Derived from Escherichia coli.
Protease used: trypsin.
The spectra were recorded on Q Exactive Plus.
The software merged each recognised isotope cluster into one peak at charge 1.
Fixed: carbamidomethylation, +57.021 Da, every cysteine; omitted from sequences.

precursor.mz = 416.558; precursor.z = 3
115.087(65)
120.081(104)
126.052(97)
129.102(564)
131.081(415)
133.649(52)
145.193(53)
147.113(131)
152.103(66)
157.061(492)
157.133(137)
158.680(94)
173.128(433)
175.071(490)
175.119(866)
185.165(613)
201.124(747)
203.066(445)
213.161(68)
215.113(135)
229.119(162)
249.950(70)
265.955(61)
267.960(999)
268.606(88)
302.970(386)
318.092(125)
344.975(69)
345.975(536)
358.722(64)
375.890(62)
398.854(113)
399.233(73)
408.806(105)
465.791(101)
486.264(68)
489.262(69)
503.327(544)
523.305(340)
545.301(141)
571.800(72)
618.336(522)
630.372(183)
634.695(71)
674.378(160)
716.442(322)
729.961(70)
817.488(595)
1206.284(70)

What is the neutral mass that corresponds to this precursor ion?
First m/z − 1.00728, then × 3: 1246.652 Da.

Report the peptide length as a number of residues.
The peptide is 11 residues long.

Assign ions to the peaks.
- 175.119: y1 +R
- 503.327: y4 +TVK
- 716.442: y6 +NV
- 358.722: y6++
- 817.488: y7 +T
- 465.791: y8++ +L
- 523.305: y9++ +D
- 203.066: b2 +SD
- 318.092: b3 +D
- 175.071: a2

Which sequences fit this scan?
SDDLTNVTVKR (99%)

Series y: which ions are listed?
y1, y4, y6, y7, y8 and y9.